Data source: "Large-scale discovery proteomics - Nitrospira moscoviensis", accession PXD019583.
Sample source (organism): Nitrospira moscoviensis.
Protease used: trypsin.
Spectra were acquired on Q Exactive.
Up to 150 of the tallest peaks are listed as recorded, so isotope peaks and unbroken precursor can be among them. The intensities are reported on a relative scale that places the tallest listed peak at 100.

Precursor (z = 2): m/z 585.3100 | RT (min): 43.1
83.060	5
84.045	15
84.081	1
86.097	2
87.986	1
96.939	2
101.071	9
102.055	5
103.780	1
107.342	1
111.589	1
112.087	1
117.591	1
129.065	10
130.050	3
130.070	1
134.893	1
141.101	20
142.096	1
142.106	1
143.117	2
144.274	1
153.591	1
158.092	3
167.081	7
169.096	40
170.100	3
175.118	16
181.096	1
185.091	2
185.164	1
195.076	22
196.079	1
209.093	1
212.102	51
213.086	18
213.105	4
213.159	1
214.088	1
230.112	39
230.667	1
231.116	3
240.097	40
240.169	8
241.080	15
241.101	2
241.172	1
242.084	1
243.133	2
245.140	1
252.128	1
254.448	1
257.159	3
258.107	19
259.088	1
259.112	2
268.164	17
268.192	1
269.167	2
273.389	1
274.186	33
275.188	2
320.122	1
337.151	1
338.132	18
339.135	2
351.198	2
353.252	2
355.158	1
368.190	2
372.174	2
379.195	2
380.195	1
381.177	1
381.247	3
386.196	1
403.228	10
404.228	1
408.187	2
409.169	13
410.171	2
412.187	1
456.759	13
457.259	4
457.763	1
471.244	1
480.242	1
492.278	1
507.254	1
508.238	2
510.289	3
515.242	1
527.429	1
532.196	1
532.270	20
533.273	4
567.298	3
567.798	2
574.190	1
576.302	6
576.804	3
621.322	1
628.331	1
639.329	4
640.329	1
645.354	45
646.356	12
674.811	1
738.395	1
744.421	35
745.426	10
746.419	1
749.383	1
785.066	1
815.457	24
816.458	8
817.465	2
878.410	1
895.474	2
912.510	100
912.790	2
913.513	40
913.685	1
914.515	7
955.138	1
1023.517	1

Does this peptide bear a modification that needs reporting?
No, nothing to report.

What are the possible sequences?
QEPAVLEEVR
Reliability: 99%

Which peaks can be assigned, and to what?
mz,ion
84.045,imm E-H2O
86.097,imm L/I
101.071,a(1)
102.055,imm E
112.087,imm R-NH3
141.101,internal PA-CO
142.106,internal PA-CO M+1
158.092,y(1)-NH3
169.096,internal PA
170.100,internal PA M+1
175.118,y(1)
185.164,internal VL-CO
213.159,internal VL
230.112,a(2)
231.116,a(2) M+1
240.097,b(2)-H2O
241.080,b(2)-NH3
241.101,b(2)-H2O M+1
242.084,b(2)-NH3 M+1
243.133,internal LE
257.159,y(2)-NH3
258.107,b(2)
259.112,b(2) M+1
268.164,internal PAV
269.167,internal PAV M+1
274.186,y(2)
275.188,y(2) M+1
337.151,b(3)-H2O
338.132,b(3)-NH3
339.135,b(3)-NH3 M+1
355.158,b(3)
372.174,internal LEE
381.247,internal PAVL
403.228,y(3)
404.228,y(3) M+1
408.187,b(4)-H2O
409.169,b(4)-NH3
410.171,b(4)-NH3 M+1
456.759,y(8)++
457.259,y(8)++ M+1
457.763,y(8)++ M+2
471.244,internal VLEE
507.254,b(5)-H2O
508.238,b(5)-NH3
510.289,internal PAVLE
515.242,y(4)-NH3
532.270,y(4)
533.273,y(4) M+1
576.302,prec-H2O++
576.804,prec-H2O++ M+1
621.322,b(6)-NH3
628.331,y(5)-NH3
639.329,internal PAVLEE
640.329,internal PAVLEE M+1
645.354,y(5)
646.356,y(5) M+1
744.421,y(6)
745.426,y(6) M+1
749.383,b(7)-H2O
815.457,y(7)
816.458,y(7) M+1
817.465,y(7) M+2
912.510,y(8)
913.513,y(8) M+1
914.515,y(8) M+2

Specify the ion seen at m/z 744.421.
m/z 744.421: y(6), the last 6 residues (VLEEVR), charge 1+.

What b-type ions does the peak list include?
b2 and b3.

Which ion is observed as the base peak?
The m/z 912.510 peak is y(8), meaning the last 8 residues (PAVLEEVR), charge 1+.